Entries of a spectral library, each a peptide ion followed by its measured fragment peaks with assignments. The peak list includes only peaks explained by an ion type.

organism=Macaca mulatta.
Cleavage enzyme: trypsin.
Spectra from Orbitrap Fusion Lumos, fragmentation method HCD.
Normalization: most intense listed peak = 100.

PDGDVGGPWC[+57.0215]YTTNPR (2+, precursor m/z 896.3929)
155.081	4	internal GP
159.091	9	imm. W
175.119	9	y1
185.092	9	a2
213.087	17	b2
255.148	6	y2-NH3
270.109	20	b3
272.172	31	y2
288.084	7	internal DGD
367.126	14	b4-H2O
385.137	81	b4
386.217	8	y3
456.211	27	a5
484.204	14	b5
487.264	11	y4
588.311	19	y5
597.773	6	y9++
598.249	12	b7
751.373	22	y6
911.407	34	y7
1097.480	14	y8
1194.537	49	y9
1251.558	40	y10
1308.578	100	y11
1407.639	24	y12
1579.688	8	y14
1580.696	10	y14 isotope
1694.725	13	y15
Estimated probability: 99%